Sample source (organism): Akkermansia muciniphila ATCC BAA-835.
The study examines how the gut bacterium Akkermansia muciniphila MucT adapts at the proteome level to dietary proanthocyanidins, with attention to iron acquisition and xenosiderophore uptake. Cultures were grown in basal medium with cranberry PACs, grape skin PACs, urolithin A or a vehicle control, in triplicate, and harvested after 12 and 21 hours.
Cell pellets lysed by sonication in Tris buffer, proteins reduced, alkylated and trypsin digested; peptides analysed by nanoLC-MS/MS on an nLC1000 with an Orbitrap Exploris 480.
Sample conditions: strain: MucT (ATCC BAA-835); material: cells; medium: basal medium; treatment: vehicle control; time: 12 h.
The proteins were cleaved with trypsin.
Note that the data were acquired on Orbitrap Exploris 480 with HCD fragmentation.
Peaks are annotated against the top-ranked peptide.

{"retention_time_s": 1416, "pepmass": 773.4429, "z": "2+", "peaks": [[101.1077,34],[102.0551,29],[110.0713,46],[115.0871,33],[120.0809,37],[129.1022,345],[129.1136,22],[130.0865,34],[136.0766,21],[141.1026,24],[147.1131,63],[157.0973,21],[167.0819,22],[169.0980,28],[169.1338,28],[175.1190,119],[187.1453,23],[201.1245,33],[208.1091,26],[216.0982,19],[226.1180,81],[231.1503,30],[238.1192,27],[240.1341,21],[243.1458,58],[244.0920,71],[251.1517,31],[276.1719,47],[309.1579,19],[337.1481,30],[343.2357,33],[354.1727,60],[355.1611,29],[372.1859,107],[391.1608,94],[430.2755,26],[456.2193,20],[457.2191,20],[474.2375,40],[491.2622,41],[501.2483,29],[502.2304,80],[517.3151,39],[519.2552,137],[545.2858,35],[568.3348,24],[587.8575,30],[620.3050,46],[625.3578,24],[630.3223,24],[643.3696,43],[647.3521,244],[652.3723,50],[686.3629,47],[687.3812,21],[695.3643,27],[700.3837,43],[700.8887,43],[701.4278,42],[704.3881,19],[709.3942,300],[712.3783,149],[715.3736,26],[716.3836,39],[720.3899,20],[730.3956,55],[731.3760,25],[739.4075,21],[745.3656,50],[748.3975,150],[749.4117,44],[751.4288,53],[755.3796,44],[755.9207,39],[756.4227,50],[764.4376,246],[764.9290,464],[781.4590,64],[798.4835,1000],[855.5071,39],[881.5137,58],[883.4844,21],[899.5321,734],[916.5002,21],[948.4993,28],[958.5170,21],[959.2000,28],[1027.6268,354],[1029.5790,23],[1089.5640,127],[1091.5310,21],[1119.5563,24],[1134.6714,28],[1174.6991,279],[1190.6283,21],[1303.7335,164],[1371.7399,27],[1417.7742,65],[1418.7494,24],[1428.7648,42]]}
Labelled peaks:
y1	175.1190
y4	430.2755
y5	517.3151
y7	701.4278
y8	798.4835
y9	899.5321
y10	1027.6268
y11	1174.6991
y11(2+)	587.8575
y12	1303.7335
y12(2+)	652.3723
y13	1417.7742
y13(2+)	709.3942
b2	243.1458
b3	372.1859
b4	519.2552
b5	647.3521
b6	748.3975
b8	916.5002
b9	1029.5790
b13	1371.7399
y8-17	781.4590
y9-18	881.5137
y12-18(2+)	643.3696
y13-18(2+)	700.3837
y13-17(2+)	700.8887
b2-17	226.1180
b3-18	354.1727
b3-17	355.1611
b4-18	501.2483
b4-17	502.2304
b5-17	630.3223
b6-18	730.3956
b6-17	731.3760
a1	101.1077
a4	491.2622
precursor-18(2+)	764.4376
precursor-17(2+)	764.9290
internal PA-28	141.1026
internal PA	169.0980
internal LS	201.1245
internal NE-28	216.0982
internal NE	244.0920
internal FK	276.1719
internal NEF	391.1608
imm. E	102.0551
imm. F	120.0809
imm. R	129.1136
Proposed sequence: KNEFKTPALSALAR
Confidence: 0.99
Elemental formula: C69H116N20O20
Monoisotopic mass: 1544.8675 Da
Explained intensity: 73%
Cleavages seen: 11 of 13
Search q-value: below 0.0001
Protein: Sulfatase (Amuc_0451, B2UNH7)
Residues: 69-82
Taxon: Akkermansia muciniphila
Measured neutral mass: 1544.871 Da